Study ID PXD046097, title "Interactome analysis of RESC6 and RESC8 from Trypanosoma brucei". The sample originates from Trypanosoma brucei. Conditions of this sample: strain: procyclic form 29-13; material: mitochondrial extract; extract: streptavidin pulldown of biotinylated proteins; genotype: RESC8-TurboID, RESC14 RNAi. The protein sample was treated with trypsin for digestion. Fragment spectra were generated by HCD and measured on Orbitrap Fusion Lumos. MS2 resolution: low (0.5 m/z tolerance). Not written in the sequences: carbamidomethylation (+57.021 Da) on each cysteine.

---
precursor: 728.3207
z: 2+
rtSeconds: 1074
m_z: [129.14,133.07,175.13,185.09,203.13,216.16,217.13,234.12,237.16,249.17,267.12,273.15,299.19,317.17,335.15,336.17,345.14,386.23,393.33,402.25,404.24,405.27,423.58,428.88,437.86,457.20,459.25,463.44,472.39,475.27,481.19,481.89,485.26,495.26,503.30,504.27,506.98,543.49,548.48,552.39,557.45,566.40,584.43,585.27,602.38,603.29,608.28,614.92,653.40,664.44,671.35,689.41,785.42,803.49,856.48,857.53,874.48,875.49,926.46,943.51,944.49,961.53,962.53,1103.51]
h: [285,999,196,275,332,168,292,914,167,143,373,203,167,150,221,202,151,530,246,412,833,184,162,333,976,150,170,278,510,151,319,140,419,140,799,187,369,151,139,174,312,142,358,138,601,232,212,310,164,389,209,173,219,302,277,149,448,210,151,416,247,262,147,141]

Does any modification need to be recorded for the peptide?
Nope.

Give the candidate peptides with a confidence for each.
EHHVVSNASCTTN
Confidence: 99%

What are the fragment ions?
133.07 y_1; 234.12 y_2; 335.15 y_3; 495.26 y_4; 653.40 y_6; 267.12 b_2; 404.24 b_3; 503.30 b_4; 602.38 b_5; 689.41 b_6; 803.49 b_7; 402.25 b_7^2+; 874.48 b_8; 437.86 b_8^2+; 961.53 b_9; 216.16 y_2-H2O; 217.13 y_2-NH3; 317.17 y_3-H2O; 249.17 b_2-H2O; 386.23 b_3-H2O; 485.26 b_4-H2O; 584.43 b_5-H2O; 671.35 b_6-H2O; 785.42 b_7-H2O; 856.48 b_8-H2O; 943.51 b_9-H2O; 1103.51 b_10-H2O; 475.27 a_4; 405.27 b_3 isotope; 504.27 b_4 isotope; 585.27 b_5-H2O isotope; 603.29 b_5 isotope; 857.53 b_8-H2O isotope; 875.49 b_8 isotope; 962.53 b_9 isotope

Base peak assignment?
m/z 133.07 corresponds to y_1, i.e. the last residue (N), charge 1+.

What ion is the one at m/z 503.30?
m/z 503.30, ion b_4, the first 4 residues (EHHV), charge 1+.